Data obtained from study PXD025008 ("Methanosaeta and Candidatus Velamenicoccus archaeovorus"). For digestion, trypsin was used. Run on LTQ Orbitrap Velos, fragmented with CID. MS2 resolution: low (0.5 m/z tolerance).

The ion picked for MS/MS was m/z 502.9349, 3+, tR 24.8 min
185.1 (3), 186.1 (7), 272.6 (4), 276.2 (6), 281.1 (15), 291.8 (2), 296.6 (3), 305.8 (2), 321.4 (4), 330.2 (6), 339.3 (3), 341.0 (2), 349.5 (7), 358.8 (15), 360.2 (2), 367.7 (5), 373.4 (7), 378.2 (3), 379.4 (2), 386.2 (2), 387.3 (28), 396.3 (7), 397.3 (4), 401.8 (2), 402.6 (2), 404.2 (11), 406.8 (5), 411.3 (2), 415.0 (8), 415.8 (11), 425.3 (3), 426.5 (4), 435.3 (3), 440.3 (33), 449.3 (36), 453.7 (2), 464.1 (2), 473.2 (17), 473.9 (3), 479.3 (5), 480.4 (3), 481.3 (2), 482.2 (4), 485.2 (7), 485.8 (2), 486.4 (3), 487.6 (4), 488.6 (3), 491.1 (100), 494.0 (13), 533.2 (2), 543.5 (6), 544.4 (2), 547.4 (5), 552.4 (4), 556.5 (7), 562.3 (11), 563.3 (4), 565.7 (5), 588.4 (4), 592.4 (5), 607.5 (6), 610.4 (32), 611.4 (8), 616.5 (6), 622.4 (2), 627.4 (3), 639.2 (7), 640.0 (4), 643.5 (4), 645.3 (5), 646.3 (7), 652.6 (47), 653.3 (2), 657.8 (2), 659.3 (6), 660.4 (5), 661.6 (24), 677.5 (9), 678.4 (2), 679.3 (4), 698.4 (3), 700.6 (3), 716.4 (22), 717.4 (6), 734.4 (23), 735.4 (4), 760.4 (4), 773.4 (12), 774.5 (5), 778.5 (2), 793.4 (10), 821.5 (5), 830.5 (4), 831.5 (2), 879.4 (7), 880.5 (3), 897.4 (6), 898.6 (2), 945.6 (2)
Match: GKPITIYGDGTQTR
Confidence in the match: 99%
Chemical formula: C65H107N19O22; Theoretical neutral mass: 1505.7838 Da; Precursor mass error: -0.6 ppm; Cleavages seen: 8 of 13; Precursor neutral mass: 1505.783 Da; Stretches of unproven order: G1-K2, P3-I4, T5-I6, G10-T11, T13-R14
What each peak is: b2+ 186.1; y2+ 276.2; y7-H2O++ 358.8; y3-H2O+ 386.2; b7++ 387.3; b4+ 396.3; y3+ 404.2; b8++ 415.8; y8-H2O++ 440.3; y8++ 449.3; b9++ 473.2; y5+ 562.3; y5+ iso1 563.3; b6+ 610.4; b6+ iso1 611.4; y12-H2O++ 652.6; y12++ 661.6; y6+ 677.5; y6+ iso1 678.4; y7-H2O+ or y13-H2O++ 716.4; y7+ 734.4; y7+ iso1 735.4; b7+ 773.4; b7+ iso1 774.5; b8+ 830.5; b8+ iso1 831.5; y8+ 897.4; y8+ iso1 898.6; b9+ 945.6